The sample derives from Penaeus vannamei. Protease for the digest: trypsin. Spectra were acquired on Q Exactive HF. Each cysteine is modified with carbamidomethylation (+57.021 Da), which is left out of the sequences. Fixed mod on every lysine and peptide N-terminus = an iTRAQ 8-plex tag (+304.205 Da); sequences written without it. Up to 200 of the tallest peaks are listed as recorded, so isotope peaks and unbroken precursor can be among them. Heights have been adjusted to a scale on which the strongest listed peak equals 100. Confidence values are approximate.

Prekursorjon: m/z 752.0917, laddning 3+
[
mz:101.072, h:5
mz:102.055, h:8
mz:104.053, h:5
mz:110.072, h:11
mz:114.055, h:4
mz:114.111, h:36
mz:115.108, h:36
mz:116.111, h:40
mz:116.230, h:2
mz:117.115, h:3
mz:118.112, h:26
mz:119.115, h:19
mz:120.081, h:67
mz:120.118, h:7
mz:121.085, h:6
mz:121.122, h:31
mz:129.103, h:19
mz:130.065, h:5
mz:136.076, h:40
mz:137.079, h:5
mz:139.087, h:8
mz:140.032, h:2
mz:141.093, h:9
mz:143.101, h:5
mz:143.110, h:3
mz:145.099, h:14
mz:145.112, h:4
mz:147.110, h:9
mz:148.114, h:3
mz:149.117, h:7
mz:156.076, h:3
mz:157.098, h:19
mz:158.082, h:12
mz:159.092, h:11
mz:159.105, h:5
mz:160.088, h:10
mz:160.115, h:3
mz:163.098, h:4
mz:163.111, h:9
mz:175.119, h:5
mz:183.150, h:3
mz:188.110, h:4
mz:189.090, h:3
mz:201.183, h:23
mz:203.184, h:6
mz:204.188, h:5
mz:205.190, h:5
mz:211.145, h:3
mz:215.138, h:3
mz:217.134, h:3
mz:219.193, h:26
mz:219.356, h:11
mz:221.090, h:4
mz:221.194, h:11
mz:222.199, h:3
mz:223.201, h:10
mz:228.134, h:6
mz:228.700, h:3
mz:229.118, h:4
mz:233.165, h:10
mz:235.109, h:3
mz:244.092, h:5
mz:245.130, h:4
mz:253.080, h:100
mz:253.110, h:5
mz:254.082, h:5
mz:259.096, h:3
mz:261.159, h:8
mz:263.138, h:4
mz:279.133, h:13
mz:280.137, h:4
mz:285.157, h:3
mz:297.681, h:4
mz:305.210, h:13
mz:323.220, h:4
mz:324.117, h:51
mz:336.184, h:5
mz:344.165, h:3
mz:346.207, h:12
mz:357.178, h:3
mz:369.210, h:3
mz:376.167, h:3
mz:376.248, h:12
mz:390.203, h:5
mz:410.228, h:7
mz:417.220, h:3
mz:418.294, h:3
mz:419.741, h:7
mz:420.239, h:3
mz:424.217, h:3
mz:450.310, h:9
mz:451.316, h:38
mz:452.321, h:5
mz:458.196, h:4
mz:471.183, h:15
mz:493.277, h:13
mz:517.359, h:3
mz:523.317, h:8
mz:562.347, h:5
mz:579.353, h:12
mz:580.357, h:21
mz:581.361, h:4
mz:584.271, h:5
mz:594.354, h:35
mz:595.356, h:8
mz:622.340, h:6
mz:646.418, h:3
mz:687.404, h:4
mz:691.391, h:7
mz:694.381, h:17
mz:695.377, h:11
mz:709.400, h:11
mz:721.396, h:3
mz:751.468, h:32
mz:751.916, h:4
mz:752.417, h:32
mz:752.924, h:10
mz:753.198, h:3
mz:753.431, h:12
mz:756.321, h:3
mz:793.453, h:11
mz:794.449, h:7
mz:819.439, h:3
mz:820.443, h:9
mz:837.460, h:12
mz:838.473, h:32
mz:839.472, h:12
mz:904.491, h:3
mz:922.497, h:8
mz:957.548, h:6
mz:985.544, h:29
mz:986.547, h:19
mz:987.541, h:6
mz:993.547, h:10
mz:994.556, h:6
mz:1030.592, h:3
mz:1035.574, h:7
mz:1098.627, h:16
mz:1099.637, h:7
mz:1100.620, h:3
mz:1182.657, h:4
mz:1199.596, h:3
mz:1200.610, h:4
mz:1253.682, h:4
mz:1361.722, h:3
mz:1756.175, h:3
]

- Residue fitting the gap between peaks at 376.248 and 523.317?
  The gap equals 147.069 and corresponds to phenylalanine (F), which has a residue mass of 147.068.

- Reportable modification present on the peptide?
  The answer is no.

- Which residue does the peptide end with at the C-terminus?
  K = lysine.

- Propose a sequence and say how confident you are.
  AFAPFFLYGVQEEK
Reliability: 90%

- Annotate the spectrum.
  Imm-Q: 101.072
Imm-E: 102.055
tag reporter: 114.111
tag reporter: 115.108
tag reporter: 116.111
tag reporter: 117.115
tag reporter: 118.112
tag reporter: 119.115
tag reporter: 120.118
tag reporter: 121.122
Imm-Y: 136.076
Imm-Y isotope: 137.079
int GVQ: 285.157
cleaved tag: 305.210
int VQE: 357.178
b(1): 376.248
y(4)-H2O++: 410.228
y(1): 451.316
y(1) isotope: 452.321
b(2): 523.317
y(2)-H2O: 562.347
y(2): 580.357
y(2) isotope: 581.361
b(3): 594.354
b(3) isotope: 595.356
y(3)-H2O: 691.391
y(3): 709.400
y(4): 837.460
b(5): 838.473
b(5) isotope: 839.472
a(6): 957.548
b(6): 985.544
b(6) isotope: 986.547
y(6): 993.547
y(6) isotope: 994.556
b(7): 1098.627
b(7) isotope: 1099.637

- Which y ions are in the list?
  y1, y2, y3, y4 and y6.

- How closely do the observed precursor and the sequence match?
  The theoretical m/z is 752.0838, which gives an error of +10.5 ppm.